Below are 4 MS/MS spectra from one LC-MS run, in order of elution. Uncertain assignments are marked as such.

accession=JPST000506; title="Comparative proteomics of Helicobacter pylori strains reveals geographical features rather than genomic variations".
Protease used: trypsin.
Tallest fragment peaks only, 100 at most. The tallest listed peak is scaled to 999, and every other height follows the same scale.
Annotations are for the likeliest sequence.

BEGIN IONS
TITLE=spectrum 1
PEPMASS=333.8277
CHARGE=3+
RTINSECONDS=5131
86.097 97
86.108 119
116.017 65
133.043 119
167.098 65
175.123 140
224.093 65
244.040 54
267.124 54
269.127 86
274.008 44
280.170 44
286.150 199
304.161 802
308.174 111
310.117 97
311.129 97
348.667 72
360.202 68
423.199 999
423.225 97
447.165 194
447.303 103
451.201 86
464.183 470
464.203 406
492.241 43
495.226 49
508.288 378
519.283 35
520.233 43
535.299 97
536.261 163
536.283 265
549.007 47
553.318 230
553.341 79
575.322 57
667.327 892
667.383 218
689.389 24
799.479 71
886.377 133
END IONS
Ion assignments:
304.161 → y2 +ER
308.174 → b2 +(cam)-IH
423.199 → b3 +D
536.283 → b4 +L
348.667 → b5^2 +C(cam)
286.150 → y2-18
447.165 → y3-17
508.288 → a4
86.097 → imm(L/I)
133.043 → imm(C(cam))
Assignment: (cam)-IHDLC(cam)ER
Estimated confidence: 50%
Also possible: IH(cam)DLC(cam)ER (prob. 20%)
The site of the modification is ambiguous.
Measured neutral mass: 998.461 Da

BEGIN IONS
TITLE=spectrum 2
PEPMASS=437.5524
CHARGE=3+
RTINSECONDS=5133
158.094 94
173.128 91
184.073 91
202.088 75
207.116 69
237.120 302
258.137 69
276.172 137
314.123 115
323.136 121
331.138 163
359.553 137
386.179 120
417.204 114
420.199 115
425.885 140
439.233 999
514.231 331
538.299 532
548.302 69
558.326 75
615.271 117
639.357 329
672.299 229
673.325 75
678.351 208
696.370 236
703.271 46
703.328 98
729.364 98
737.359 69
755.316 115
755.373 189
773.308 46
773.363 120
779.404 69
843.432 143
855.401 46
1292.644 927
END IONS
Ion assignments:
439.233 → y3 +YTR
538.299 → y4 +V
639.357 → y5 +T
696.370 → y6 +G
386.179 → b3 +NRN(deam)
514.231 → b5 +GA
672.299 → b7 +TG
773.363 → b8 +T
158.094 → y1-17
678.351 → y6-18
779.404 → y7-18
855.401 → b9-17
Assignment: NRN(deam)GATGTVYTR
Estimated confidence: 90%
Also possible: N(deam)RNGATGTVYTR (prob. 10%)
The site of the modification is ambiguous.
Precursor mass error: -1.6 ppm
Share of listed intensity explained: 47%
Taxon: Helicobacter pylori
Measured neutral mass: 1309.635 Da
Stretches of unproven order: N1-N3, G4-A5, Y10-R12

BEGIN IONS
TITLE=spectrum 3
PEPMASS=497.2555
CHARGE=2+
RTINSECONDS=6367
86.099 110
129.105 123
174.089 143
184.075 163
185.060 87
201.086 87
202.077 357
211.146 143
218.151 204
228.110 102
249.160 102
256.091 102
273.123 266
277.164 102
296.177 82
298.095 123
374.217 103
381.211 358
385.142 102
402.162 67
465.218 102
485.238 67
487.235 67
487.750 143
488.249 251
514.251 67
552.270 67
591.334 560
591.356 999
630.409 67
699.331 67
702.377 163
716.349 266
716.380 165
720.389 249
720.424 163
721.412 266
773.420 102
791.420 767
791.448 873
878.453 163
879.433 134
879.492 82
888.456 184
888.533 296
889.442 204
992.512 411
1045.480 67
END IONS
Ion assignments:
218.151 → y2 +AK
381.211 → y3 +Y
591.356 → y5 +PI
296.177 → y5^2
720.389 → y6 +E
791.420 → y7 +A
878.453 → y8 +S
273.123 → b3 +NSA
402.162 → b4 +E
702.377 → y6-18
773.420 → y7-18
184.075 → b2-18
256.091 → b3-17
385.142 → b4-17
174.089 → a2
487.750 → parent-18^2
488.249 → parent-17^2
201.086 → int(AE)
86.099 → imm(L/I)
Assignment: NSAEPIYAK isolated at M+1
Estimated confidence: 99%
Share of listed intensity explained: 46%
Taxon: Helicobacter pylori
Measured neutral mass: 992.496 Da (M+1 peak)
Stretches of unproven order: P5-I6, A8-K9

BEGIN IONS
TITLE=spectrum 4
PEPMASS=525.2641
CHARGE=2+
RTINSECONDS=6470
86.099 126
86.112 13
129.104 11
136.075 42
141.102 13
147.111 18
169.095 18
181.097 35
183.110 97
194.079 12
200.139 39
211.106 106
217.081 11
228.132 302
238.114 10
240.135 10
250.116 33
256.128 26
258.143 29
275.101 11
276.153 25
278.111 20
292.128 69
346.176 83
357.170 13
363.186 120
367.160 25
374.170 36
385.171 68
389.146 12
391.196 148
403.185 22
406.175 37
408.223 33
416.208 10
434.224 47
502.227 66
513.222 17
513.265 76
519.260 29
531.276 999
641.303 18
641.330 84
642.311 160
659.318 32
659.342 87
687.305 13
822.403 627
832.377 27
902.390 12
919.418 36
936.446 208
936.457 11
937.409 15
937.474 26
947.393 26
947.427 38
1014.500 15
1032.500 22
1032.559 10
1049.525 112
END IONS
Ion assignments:
147.111 → y1 +K
276.153 → y2 +E
363.186 → y3 +S
434.224 → y4 +A
531.276 → y5 +P
659.342 → y6 +Q
822.403 → y7 +Y
936.446 → y8 +N
228.132 → b2 +LN
391.196 → b3 +Y
519.260 → b4 +Q
258.143 → y2-18
416.208 → y4-18
513.265 → y5-18
641.330 → y6-18
642.311 → y6-17
403.185 → y7-17^2
919.418 → y8-17
211.106 → b2-17
374.170 → b3-17
502.227 → b4-17
200.139 → a2
1049.525 → parent
217.081 → int(SE)
250.116 → int(NY-28)
256.128 → int(PAS)
278.111 → int(NY)
292.128 → int(YQ)
385.171 → int(PASE)
86.099 → imm(L/I)
136.075 → imm(Y)
Assignment: LNYQPASEK
Estimated confidence: 75%
Measured neutral mass: 1048.514 Da